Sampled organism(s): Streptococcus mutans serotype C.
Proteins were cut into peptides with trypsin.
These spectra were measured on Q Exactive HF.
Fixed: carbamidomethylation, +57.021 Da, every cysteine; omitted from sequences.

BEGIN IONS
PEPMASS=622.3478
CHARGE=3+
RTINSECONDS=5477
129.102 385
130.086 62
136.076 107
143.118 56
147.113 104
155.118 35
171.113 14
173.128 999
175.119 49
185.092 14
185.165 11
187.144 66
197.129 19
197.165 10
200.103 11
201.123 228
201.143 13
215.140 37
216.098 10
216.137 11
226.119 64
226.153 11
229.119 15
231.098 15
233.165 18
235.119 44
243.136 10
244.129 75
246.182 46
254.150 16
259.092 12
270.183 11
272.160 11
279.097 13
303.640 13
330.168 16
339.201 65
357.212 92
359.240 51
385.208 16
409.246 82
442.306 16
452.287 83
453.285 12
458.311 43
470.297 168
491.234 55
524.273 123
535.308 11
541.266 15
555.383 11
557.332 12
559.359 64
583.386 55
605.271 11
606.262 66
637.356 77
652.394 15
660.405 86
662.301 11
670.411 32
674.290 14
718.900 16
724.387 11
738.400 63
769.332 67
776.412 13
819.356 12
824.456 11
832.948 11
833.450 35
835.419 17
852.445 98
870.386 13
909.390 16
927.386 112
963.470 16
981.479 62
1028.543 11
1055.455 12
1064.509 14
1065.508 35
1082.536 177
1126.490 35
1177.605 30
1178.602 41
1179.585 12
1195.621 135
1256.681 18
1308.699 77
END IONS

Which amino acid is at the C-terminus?
Lysine, symbol K.

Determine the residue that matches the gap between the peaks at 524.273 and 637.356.
The residue mass of leucine or isoleucine (L/I) is 113.084, which matches the gap of 113.083.

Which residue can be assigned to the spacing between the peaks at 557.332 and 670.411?
The match is leucine or isoleucine (L/I): gap 113.079, residue mass 113.084.

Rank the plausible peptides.
TVLDKLLTENTIDYVK (almost certain)

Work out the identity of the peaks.
129.10 = y1-H2O+, 130.09 = y1-NH3+, 136.08 = immonium Y, 147.11 = y1+, 173.13 = a2+, 187.14 = int. LT-CO, 197.13 = int. LT-H2O, 201.12 = b2+, 215.14 = int. LT, 216.10 = int. NT, 229.12 = int. LD, 231.10 = int. TE, 244.13 = int. DK, 246.18 = y2+, 279.10 = int. DY, 330.17 = int. TID, 357.21 = int. LDK, 409.25 = y3+, 470.30 = int. LDKL, 524.27 = y4+, 557.33 = b5+, 637.36 = y5+, 652.39 = b6-H2O+, 670.41 = b6+, 718.90 = y12++, 738.40 = y6+, 776.41 = y13++, 824.46 = y14-NH3++, 832.95 = y14++, 835.42 = y7-NH3+, 852.45 = y7+, 963.47 = y8-H2O+, 981.48 = y8+, 1064.51 = y9-H2O+, 1065.51 = y9-NH3+, 1082.54 = y9+, 1177.61 = y10-H2O+, 1178.60 = y10-NH3+, 1195.62 = y10+, 1308.70 = y11+
Probable co-eluting peptide: SKPHVNIGTIGHVDHGKTTLTAAITTVLAR (5+, m/z 622.55): 175.12 = y1+, 359.24 = y3+, 458.31 = y4+, 559.36 = y5+, 660.41 = y6+